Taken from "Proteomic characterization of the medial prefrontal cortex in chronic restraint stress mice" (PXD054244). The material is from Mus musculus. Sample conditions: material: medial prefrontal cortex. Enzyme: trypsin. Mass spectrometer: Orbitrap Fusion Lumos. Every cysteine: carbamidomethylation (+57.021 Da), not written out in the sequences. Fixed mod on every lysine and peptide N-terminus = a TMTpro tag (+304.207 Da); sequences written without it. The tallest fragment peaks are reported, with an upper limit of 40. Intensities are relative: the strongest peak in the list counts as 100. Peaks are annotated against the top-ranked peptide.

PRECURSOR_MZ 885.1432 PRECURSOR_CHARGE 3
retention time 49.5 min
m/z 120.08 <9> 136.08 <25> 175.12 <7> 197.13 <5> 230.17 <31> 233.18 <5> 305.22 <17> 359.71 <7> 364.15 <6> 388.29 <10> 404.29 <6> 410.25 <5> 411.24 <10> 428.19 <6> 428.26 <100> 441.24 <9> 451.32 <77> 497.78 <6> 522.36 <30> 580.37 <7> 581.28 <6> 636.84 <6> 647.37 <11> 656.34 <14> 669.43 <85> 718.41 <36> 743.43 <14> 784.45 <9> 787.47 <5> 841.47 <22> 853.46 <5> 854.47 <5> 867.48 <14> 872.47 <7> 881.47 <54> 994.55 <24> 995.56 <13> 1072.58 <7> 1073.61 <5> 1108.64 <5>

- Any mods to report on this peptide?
  No reportable modification.

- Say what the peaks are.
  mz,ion
451.32,y1 +K
743.43,y3 +YE
872.47,y4 +E
1072.58,y6 +SL
404.29,b1 +V
647.37,b3 +EN
718.41,b4 +A
881.47,b5 +Y
994.55,b6 +I
136.08,immonium Y
305.22,intact tag

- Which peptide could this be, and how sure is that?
  VENAYILTCNVSLEYEK
Match probability: 99%

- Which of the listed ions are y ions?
  y1, y3, y4 and y6.